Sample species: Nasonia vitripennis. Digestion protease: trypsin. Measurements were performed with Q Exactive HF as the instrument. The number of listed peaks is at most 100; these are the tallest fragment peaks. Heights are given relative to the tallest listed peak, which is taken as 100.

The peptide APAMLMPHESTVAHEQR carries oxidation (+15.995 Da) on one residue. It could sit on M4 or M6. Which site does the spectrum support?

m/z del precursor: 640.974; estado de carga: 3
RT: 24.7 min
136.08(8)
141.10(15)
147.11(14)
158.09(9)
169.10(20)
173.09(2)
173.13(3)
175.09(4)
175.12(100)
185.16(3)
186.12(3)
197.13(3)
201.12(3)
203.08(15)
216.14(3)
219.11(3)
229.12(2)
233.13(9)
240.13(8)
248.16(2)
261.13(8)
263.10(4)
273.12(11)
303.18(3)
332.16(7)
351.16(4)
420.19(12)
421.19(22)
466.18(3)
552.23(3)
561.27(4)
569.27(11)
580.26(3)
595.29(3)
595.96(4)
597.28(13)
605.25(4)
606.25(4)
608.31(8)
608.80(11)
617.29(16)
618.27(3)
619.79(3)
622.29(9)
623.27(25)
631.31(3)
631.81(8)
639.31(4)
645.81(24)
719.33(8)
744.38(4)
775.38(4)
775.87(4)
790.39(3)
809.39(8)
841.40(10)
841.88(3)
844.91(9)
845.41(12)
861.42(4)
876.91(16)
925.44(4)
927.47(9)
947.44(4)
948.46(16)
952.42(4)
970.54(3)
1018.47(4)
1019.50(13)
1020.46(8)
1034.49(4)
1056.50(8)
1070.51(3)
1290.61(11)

Modified at M6: APAMLM(+15.99)PHESTVAHEQR. y12(2+) at 719.33 and y13(2+) at 775.87: consistent with M6, not with M4.

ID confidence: 0.99
Assigned peaks: 175.12 -> y1 | 303.18 -> y2 | 569.27 -> y4 | 927.47 -> y8 | 1056.50 -> y9 | 597.28 -> y10(2+) | 1290.61 -> y11 | 645.81 -> y11(2+) | 719.33 -> y12(2+) | 775.87 -> y13(2+) | 841.40 -> y14(2+) | 561.27 -> y14(3+) | 876.91 -> y15(2+) | 925.44 -> y16(2+) | 169.10 -> b2 | 240.13 -> b3 | 631.31 -> b6 | 158.09 -> y1-NH3 | 809.39 -> y14-CH4SO(2+) | 844.91 -> y15-CH4SO(2+) | 141.10 -> a2 | 173.13 -> TV-CO internal | 175.09 -> AM-CO internal | 201.12 -> TV internal | 203.08 -> AM internal | 233.13 -> LM(+15.99)-CO internal | 261.13 -> LM(+15.99) internal | 845.41 -> y15-CH4SO(2+) 13C